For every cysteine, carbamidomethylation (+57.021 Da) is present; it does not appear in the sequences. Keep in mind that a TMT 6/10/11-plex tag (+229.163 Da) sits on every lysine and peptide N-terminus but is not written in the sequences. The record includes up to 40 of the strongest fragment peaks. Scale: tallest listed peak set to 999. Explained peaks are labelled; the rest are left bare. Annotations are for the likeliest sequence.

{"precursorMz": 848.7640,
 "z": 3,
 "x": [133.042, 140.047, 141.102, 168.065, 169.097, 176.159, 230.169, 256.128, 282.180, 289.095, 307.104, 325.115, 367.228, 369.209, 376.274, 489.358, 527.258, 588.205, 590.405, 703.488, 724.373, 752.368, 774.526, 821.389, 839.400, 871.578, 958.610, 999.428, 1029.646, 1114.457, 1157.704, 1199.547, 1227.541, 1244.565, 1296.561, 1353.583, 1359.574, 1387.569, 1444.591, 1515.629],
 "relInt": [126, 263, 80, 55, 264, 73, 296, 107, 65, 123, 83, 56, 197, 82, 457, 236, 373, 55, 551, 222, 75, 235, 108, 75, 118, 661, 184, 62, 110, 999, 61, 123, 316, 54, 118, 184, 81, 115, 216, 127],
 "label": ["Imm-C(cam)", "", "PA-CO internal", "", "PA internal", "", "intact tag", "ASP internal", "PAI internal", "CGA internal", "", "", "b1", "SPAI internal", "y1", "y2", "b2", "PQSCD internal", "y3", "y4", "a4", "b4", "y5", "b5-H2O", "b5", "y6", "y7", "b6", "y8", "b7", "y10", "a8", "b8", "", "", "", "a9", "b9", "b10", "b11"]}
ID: HCPQSCDLCGAASPAITLK
Certainty: 99%
Close rivals: none close
Elemental formula: C101[13C]8H180N28[15N]2O33S3; Theoretical neutral mass: 2543.2700 Da; Intensity explained: 89%; Bonds covered: 17 of 18; Protein match: Uncharacterized protein (NEMVEDRAFT_v1g242498, A7S309); Organism: Nematostella vectensis; Precursor neutral mass: 2543.270 Da; Order taken from the database: P3-Q4

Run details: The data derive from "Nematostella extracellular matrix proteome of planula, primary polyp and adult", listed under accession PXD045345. The sample under study is from Nematostella vectensis. Conditions of this sample: material: decellularized mesoglea (extracellular matrix). Proteolysis: trypsin. Measurements were performed with Q Exactive as the instrument.